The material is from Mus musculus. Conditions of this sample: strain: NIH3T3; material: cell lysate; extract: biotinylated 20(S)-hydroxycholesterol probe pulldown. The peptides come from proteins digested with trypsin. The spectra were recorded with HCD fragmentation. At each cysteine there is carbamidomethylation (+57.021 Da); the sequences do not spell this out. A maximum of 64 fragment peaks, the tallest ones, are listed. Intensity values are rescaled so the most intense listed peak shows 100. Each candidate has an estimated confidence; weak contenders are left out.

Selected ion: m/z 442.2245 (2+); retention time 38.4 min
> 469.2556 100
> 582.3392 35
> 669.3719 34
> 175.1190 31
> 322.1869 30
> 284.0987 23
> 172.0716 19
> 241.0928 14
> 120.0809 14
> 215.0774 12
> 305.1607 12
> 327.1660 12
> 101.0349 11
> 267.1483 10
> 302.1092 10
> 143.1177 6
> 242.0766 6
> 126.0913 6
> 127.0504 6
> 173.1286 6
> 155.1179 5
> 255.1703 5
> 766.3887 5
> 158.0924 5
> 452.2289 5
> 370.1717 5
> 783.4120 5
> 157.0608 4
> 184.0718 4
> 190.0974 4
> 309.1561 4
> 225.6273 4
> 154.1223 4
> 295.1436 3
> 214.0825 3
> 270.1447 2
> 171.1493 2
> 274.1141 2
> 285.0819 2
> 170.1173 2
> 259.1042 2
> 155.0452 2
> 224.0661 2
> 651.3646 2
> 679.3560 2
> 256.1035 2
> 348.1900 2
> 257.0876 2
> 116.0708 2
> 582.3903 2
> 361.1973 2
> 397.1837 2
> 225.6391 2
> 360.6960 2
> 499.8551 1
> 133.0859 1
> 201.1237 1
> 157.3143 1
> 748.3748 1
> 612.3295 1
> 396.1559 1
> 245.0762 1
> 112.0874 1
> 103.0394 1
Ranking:
* [Carbamyl]-GNSLFFR, 90%
Modifications: carbamylation on the N-terminus
Theoretical neutral mass: 882.4348 Da
Precursor error: -0.4 ppm
Share of listed intensity explained: 71%
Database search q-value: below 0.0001
Order taken from the database: none
Assignments: 101.0349 = b1+, 112.0874 = imm R-NH3, 120.0809 = imm F, 158.0924 = y1-NH3+, 173.1286 = int SL-CO, 175.1190 = y1+, 201.1237 = int SL, 215.0774 = b2+, 267.1483 = int FF-CO, 274.1141 = a3+, 284.0987 = b3-H2O+, 285.0819 = b3-NH3+, 295.1436 = int FF, 302.1092 = b3+, 305.1607 = y2-NH3+, 322.1869 = y2+, 348.1900 = int SLF, 397.1837 = b4-H2O+, 452.2289 = y3-NH3+, 469.2556 = y3+, 582.3392 = y4+, 651.3646 = y5-H2O+, 669.3719 = y5+, 766.3887 = y6-NH3+, 783.4120 = y6+